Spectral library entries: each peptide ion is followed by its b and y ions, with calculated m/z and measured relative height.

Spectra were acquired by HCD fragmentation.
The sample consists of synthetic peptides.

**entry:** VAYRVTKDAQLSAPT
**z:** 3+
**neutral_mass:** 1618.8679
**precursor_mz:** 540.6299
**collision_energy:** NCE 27
Mz=171.1128 | height=0.06 | ion=b2
Mz=217.1183 | height=1.00 | ion=y2
Mz=288.1554 | height=0.04 | ion=y3
Mz=467.2613 | height=0.03 | ion=b8^2
Mz=490.2773 | height=0.03 | ion=b4
Mz=502.7798 | height=0.03 | ion=b9^2
Mz=566.8091 | height=0.04 | ion=b10^2
Mz=589.3456 | height=0.03 | ion=b5
Mz=623.3511 | height=0.03 | ion=b11^2
Mz=666.8671 | height=0.04 | ion=b12^2
Mz=690.3933 | height=0.06 | ion=b6
Mz=702.3857 | height=0.20 | ion=b13^2
Mz=1004.5524 | height=0.01 | ion=b9
$$$$

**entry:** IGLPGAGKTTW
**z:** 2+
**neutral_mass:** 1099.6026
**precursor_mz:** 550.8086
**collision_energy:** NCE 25
Mz=171.1128 | height=0.06 | ion=b2
Mz=205.0972 | height=0.03 | ion=y1
Mz=284.1969 | height=0.11 | ion=b3
Mz=409.2138 | height=1.00 | ion=y8^2
Mz=465.7558 | height=0.09 | ion=y9^2
Mz=509.3082 | height=0.01 | ion=b6
Mz=592.3090 | height=0.03 | ion=y5
Mz=663.3461 | height=0.02 | ion=y6
Mz=720.3675 | height=0.07 | ion=y7
Mz=817.4203 | height=0.59 | ion=y8
Mz=896.5200 | height=0.03 | ion=b10
Mz=987.5258 | height=0.03 | ion=y10
$$$$

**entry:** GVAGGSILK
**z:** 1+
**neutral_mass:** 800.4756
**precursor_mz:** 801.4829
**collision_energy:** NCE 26
Mz=147.1128 | height=0.06 | ion=y1
Mz=260.1969 | height=0.26 | ion=y2
Mz=285.1557 | height=0.08 | ion=b4
Mz=342.1772 | height=0.12 | ion=b5
Mz=373.2809 | height=0.38 | ion=y3
Mz=429.2092 | height=0.57 | ion=b6
Mz=460.3130 | height=0.26 | ion=y4
Mz=517.3344 | height=0.23 | ion=y5
Mz=542.2933 | height=1.00 | ion=b7
Mz=574.3559 | height=0.65 | ion=y6
Mz=645.3930 | height=0.94 | ion=y7
Mz=655.3774 | height=0.60 | ion=b8
$$$$

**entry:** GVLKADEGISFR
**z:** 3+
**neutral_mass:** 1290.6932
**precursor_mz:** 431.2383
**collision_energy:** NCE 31
Mz=157.0972 | height=0.11 | ion=b2
Mz=175.1190 | height=0.19 | ion=y1
Mz=205.1133 | height=0.03 | ion=y3^2
Mz=261.6554 | height=0.01 | ion=y4^2
Mz=270.1812 | height=0.02 | ion=b3
Mz=322.1874 | height=0.12 | ion=y2
Mz=409.2194 | height=1.00 | ion=y3
Mz=469.3133 | height=0.03 | ion=b5
Mz=511.7669 | height=0.15 | ion=y9^2
Mz=522.3035 | height=0.11 | ion=y4
Mz=559.2980 | height=0.04 | ion=b11^2
Mz=568.3090 | height=0.14 | ion=y10^2
Mz=579.3250 | height=0.17 | ion=y5
Mz=584.3402 | height=0.07 | ion=b6
Mz=708.3675 | height=0.06 | ion=y6
Mz=713.3828 | height=0.02 | ion=b7
Mz=770.4043 | height=0.15 | ion=b8
Mz=823.3945 | height=0.06 | ion=y7
Mz=894.4316 | height=0.23 | ion=y8
$$$$

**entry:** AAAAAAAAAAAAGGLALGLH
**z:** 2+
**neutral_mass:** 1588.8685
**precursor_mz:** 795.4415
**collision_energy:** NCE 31
Mz=143.0815 | height=0.07 | ion=b2
Mz=156.0768 | height=1.00 | ion=y1
Mz=214.1186 | height=0.23 | ion=b3
Mz=269.1608 | height=0.10 | ion=y2
Mz=285.1557 | height=0.37 | ion=b4
Mz=326.1823 | height=0.18 | ion=y3
Mz=356.1928 | height=0.62 | ion=b5
Mz=427.2299 | height=0.71 | ion=b6
Mz=439.2664 | height=0.15 | ion=y4
Mz=498.2671 | height=0.63 | ion=b7
Mz=510.3035 | height=0.20 | ion=y5
Mz=569.3042 | height=0.59 | ion=b8
Mz=640.3413 | height=0.44 | ion=b9
Mz=680.4090 | height=0.14 | ion=y7
Mz=711.3784 | height=0.24 | ion=b10
Mz=737.4304 | height=0.45 | ion=y8
Mz=782.4155 | height=0.16 | ion=b11
Mz=808.4676 | height=0.33 | ion=y9
Mz=879.5047 | height=0.39 | ion=y10
Mz=950.5418 | height=0.42 | ion=y11
Mz=1021.5789 | height=0.36 | ion=y12
Mz=1092.6160 | height=0.37 | ion=y13
Mz=1163.6531 | height=0.28 | ion=y14
Mz=1234.6902 | height=0.18 | ion=y15
Mz=1305.7274 | height=0.10 | ion=y16
$$$$

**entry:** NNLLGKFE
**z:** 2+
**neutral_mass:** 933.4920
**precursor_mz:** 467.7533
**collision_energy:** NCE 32
Mz=148.0604 | height=0.16 | ion=y1
Mz=229.0931 | height=1.00 | ion=b2
Mz=295.1288 | height=0.40 | ion=y2
Mz=342.1772 | height=0.45 | ion=b3
Mz=423.2238 | height=0.19 | ion=y3
Mz=455.2613 | height=0.02 | ion=b4
Mz=480.2453 | height=0.94 | ion=y4
Mz=593.3293 | height=0.64 | ion=y5
Mz=706.4134 | height=0.18 | ion=y6
Mz=787.4461 | height=0.02 | ion=b7
Mz=820.4564 | height=0.01 | ion=y7
$$$$

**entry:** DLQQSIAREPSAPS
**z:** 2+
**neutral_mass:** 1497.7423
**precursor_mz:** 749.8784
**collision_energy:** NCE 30
Mz=203.1026 | height=1.00 | ion=y2
Mz=229.1183 | height=0.11 | ion=b2
Mz=274.1397 | height=0.09 | ion=y3
Mz=357.1768 | height=0.10 | ion=b3
Mz=458.2245 | height=0.09 | ion=y5
Mz=485.2354 | height=0.05 | ion=b4
Mz=572.2675 | height=0.03 | ion=b5
Mz=613.3122 | height=0.02 | ion=b11^2
Mz=648.8307 | height=0.02 | ion=b12^2
Mz=697.3572 | height=0.03 | ion=b13^2
Mz=743.3682 | height=0.11 | ion=y7
Mz=814.4053 | height=0.21 | ion=y8
Mz=912.4897 | height=0.06 | ion=b8
Mz=927.4894 | height=0.10 | ion=y9
Mz=1014.5214 | height=0.17 | ion=y10
Mz=1041.5323 | height=0.13 | ion=b9
Mz=1142.5801 | height=0.13 | ion=y11
Mz=1225.6172 | height=0.06 | ion=b11
Mz=1296.6543 | height=0.33 | ion=b12
$$$$

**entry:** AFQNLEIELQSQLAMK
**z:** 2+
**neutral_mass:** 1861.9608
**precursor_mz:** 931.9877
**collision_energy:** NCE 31
Mz=147.1128 | height=0.27 | ion=y1
Mz=219.1128 | height=0.31 | ion=b2
Mz=278.1533 | height=0.26 | ion=y2
Mz=347.1714 | height=0.28 | ion=b3
Mz=349.1904 | height=0.39 | ion=y3
Mz=461.2143 | height=0.33 | ion=b4
Mz=462.2745 | height=0.45 | ion=y4
Mz=574.2984 | height=0.48 | ion=b5
Mz=590.3331 | height=0.14 | ion=y5
Mz=677.3651 | height=0.73 | ion=y6
Mz=703.3409 | height=0.15 | ion=b6
Mz=805.4236 | height=0.41 | ion=y7
Mz=918.5077 | height=0.58 | ion=y8
Mz=1047.5503 | height=0.99 | ion=y9
Mz=1058.5516 | height=0.08 | ion=b9
Mz=1160.6344 | height=1.00 | ion=y10
Mz=1289.6770 | height=0.79 | ion=y11
Mz=1402.7610 | height=0.17 | ion=y12
Mz=1516.8040 | height=0.21 | ion=y13
$$$$

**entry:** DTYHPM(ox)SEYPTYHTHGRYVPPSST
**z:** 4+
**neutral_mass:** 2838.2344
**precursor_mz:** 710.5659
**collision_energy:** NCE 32
Mz=120.0655 | height=1.00 | ion=y1
Mz=207.0975 | height=0.44 | ion=y2
Mz=217.0819 | height=0.25 | ion=b2
Mz=381.1498 | height=0.03 | ion=b6^2
Mz=391.1823 | height=0.12 | ion=y4
Mz=488.2351 | height=0.70 | ion=y5
Mz=517.2042 | height=0.47 | ion=b4
Mz=570.7188 | height=0.03 | ion=b9^2
Mz=601.3016 | height=0.04 | ion=y11^2
Mz=614.2569 | height=0.05 | ion=b5
Mz=697.2989 | height=0.13 | ion=b17^3
Mz=742.6689 | height=0.09 | ion=y19^3
Mz=751.6533 | height=0.13 | ion=b18^3
Mz=761.2923 | height=0.13 | ion=b6
Mz=784.6761 | height=0.26 | ion=b19^3
Mz=801.8866 | height=0.03 | ion=y14^2
Mz=817.0270 | height=0.09 | ion=b20^3
Mz=848.3243 | height=0.07 | ion=b7
Mz=850.4130 | height=0.23 | ion=y15^2
Mz=870.3539 | height=0.04 | ion=b14^2
Mz=878.3887 | height=0.10 | ion=b22^3
Mz=931.9446 | height=0.03 | ion=y16^2
Mz=963.4894 | height=0.05 | ion=y9
Mz=977.3669 | height=0.33 | ion=b8
Mz=1100.5483 | height=0.04 | ion=y10
Mz=1113.4996 | height=0.04 | ion=y19^2
Mz=1140.4303 | height=0.13 | ion=b9
Mz=1176.5106 | height=0.11 | ion=b19^2
Mz=1201.5961 | height=0.05 | ion=y11
$$$$

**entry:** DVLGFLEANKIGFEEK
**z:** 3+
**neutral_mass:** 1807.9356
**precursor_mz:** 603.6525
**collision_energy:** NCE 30
Mz=147.1128 | height=0.09 | ion=y1
Mz=215.1026 | height=0.34 | ion=b2
Mz=276.1554 | height=0.06 | ion=y2
Mz=328.1867 | height=0.05 | ion=b3
Mz=385.2082 | height=0.02 | ion=b4
Mz=405.1980 | height=0.03 | ion=y3
Mz=518.2771 | height=0.06 | ion=y9^2
Mz=552.2664 | height=0.01 | ion=y4
Mz=582.7984 | height=0.07 | ion=y10^2
Mz=609.2878 | height=0.10 | ion=y5
Mz=639.3405 | height=0.20 | ion=y11^2
Mz=712.8746 | height=0.15 | ion=y12^2
Mz=722.3719 | height=0.05 | ion=y6
Mz=741.3854 | height=0.87 | ion=y13^2
Mz=797.9274 | height=1.00 | ion=y14^2
Mz=850.4669 | height=0.03 | ion=y7
Mz=964.5098 | height=0.06 | ion=y8
Mz=1035.5470 | height=0.06 | ion=y9
Mz=1164.5895 | height=0.05 | ion=y10
Mz=1277.6736 | height=0.02 | ion=y11
$$$$

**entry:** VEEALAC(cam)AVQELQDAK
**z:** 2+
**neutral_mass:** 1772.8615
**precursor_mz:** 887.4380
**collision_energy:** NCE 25
Mz=147.1128 | height=0.11 | ion=y1
Mz=218.1499 | height=0.09 | ion=y2
Mz=229.1183 | height=0.24 | ion=b2
Mz=333.1768 | height=0.24 | ion=y3
Mz=358.1609 | height=0.22 | ion=b3
Mz=429.1980 | height=0.33 | ion=b4
Mz=461.2354 | height=0.24 | ion=y4
Mz=542.2820 | height=0.27 | ion=b5
Mz=574.3195 | height=0.20 | ion=y5
Mz=613.3192 | height=0.22 | ion=b6
Mz=703.3621 | height=0.20 | ion=y6
Mz=831.4207 | height=0.40 | ion=y7
Mz=844.3869 | height=0.20 | ion=b8
Mz=930.4891 | height=0.29 | ion=y8
Mz=943.4553 | height=0.18 | ion=b9
Mz=1001.5262 | height=0.42 | ion=y9
Mz=1071.5139 | height=0.04 | ion=b10
Mz=1161.5569 | height=0.84 | ion=y10
Mz=1200.5565 | height=0.11 | ion=b11
Mz=1232.5940 | height=1.00 | ion=y11
Mz=1313.6406 | height=0.04 | ion=b12
Mz=1345.6780 | height=0.33 | ion=y12
Mz=1416.7151 | height=0.13 | ion=y13
Mz=1545.7577 | height=0.09 | ion=y14
$$$$

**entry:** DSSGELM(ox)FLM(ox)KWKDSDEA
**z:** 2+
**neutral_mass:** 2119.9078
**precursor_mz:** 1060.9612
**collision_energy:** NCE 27
Mz=476.1623 | height=0.21 | ion=b5
Mz=536.1835 | height=0.14 | ion=y5
Mz=589.2464 | height=0.29 | ion=b6
Mz=664.2784 | height=0.57 | ion=y6
Mz=736.2818 | height=0.29 | ion=b7
Mz=766.8416 | height=0.14 | ion=y12^2
Mz=793.3731 | height=0.07 | ion=b13^2
Mz=823.3837 | height=0.21 | ion=y13^2
Mz=850.3577 | height=0.36 | ion=y7
Mz=850.8866 | height=0.71 | ion=b14^2
Mz=883.3502 | height=0.14 | ion=b8
Mz=887.9050 | height=0.14 | ion=y14^2
Mz=894.4026 | height=0.29 | ion=b15^2
Mz=916.4157 | height=0.21 | ion=y15^2
Mz=951.9161 | height=1.00 | ion=b16^2
Mz=959.9317 | height=0.36 | ion=y16^2
Mz=978.4527 | height=0.36 | ion=y8
Mz=996.4343 | height=0.21 | ion=b9
Mz=1003.4477 | height=0.57 | ion=y17^2
Mz=1016.4374 | height=0.64 | ion=b17^2
Mz=1125.4882 | height=0.36 | ion=y9
Mz=1143.4697 | height=0.07 | ion=b10
Mz=1238.5721 | height=0.07 | ion=y10
Mz=1385.6406 | height=0.14 | ion=y11
Mz=1457.6439 | height=0.07 | ion=b12
$$$$

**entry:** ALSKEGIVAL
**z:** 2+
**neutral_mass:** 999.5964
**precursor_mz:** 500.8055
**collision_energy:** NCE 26
Mz=132.1019 | height=0.51 | ion=y1
Mz=185.1284 | height=0.24 | ion=b2
Mz=203.1390 | height=0.83 | ion=y2
Mz=272.1605 | height=0.02 | ion=b3
Mz=302.2074 | height=0.06 | ion=y3
Mz=350.2054 | height=0.03 | ion=b7^2
Mz=399.7396 | height=0.11 | ion=b8^2
Mz=435.2582 | height=0.07 | ion=b9^2
Mz=465.2870 | height=0.03 | ion=y9^2
Mz=529.2980 | height=0.04 | ion=b5
Mz=586.3195 | height=0.05 | ion=b6
Mz=601.3555 | height=0.02 | ion=y6
Mz=699.4036 | height=0.64 | ion=b7
Mz=729.4505 | height=0.05 | ion=y7
Mz=798.4720 | height=1.00 | ion=b8
Mz=816.4825 | height=0.70 | ion=y8
Mz=869.5091 | height=0.46 | ion=b9
Mz=929.5666 | height=0.01 | ion=y9
$$$$